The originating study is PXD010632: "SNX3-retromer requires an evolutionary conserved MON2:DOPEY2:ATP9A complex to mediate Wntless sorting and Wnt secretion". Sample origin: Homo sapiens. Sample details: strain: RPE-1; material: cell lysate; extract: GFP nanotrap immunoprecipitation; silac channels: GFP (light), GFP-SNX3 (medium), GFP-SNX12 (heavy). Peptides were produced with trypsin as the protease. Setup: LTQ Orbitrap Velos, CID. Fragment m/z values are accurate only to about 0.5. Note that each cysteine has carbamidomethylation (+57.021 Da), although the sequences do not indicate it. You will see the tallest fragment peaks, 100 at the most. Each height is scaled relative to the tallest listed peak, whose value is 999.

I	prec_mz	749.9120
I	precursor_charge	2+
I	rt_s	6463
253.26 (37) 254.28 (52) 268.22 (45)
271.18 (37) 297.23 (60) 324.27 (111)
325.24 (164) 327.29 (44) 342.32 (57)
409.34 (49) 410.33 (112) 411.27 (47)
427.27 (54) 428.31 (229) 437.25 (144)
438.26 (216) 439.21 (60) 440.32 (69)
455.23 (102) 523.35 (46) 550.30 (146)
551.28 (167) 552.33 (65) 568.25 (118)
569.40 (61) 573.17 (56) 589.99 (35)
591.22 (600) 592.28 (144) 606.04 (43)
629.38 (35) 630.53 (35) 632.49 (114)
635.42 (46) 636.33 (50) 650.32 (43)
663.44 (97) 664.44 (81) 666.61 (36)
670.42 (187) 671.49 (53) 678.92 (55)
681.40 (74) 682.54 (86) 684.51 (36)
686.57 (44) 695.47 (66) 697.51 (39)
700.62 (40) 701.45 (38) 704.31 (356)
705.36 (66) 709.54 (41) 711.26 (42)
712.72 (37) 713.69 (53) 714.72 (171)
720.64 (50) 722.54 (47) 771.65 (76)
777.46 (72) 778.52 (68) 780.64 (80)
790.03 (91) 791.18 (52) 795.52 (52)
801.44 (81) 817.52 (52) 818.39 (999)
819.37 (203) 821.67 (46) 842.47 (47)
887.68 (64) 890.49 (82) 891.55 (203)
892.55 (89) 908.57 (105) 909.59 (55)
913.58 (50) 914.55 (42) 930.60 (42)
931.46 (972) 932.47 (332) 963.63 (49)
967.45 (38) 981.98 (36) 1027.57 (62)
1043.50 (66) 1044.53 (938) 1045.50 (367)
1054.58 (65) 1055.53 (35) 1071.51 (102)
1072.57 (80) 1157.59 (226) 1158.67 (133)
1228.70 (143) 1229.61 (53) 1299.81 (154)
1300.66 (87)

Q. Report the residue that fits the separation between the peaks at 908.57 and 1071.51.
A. The residue mass of tyrosine (Y) is 163.06, which matches the gap of 162.94.

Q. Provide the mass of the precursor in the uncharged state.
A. The calculation (m/z − 1.00728) × 2 returns 1497.809 Da.

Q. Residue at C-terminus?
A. R, arginine.

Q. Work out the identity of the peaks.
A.
818.39 → y6
931.46 → y7
1044.53 → y8
591.22 → y4
1045.50 → y8+i
704.31 → y5
932.47 → y7+i
428.31 → y3
1157.59 → y9
438.26 → b5-NH3
891.55 → b9-NH3
819.37 → y6+i
551.28 → b6-NH3
325.24 → b4-NH3
1299.81 → y11
550.30 → b6-H2O
437.25 → b5-H2O
592.28 → y4+i
1228.70 → y10
1158.67 → y9+i
568.25 → b6
324.27 → b4-H2O
908.57 → b9
1071.51 → b10
455.23 → b5
663.44 → b7-H2O
892.55 → b9-NH3+i
890.49 → b9-H2O
801.44 → y6-NH3
1072.57 → b10+i
681.40 → b7
777.46 → b8-H2O
705.36 → y5+i
552.33 → b6-NH3+i
1054.58 → b10-NH3
1027.57 → y8-NH3
439.21 → b5-NH3+i
909.59 → b9+i
427.27 → a5
1229.61 → y10+i
795.52 → b8
268.22 → y2
650.32 → y11²⁺
271.18 → b3
1055.53 → b10-NH3+i

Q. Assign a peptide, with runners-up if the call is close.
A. QAAAIILNIYCSR(+6.02)
Certainty: 0.99

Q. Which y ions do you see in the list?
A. y2, y3, y4, y5, y6, y7, y8, y9, y10 and y11.

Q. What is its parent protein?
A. Stalled ribosome sensor GCN1 (GCN1, Q92616), residues 2169 to 2181.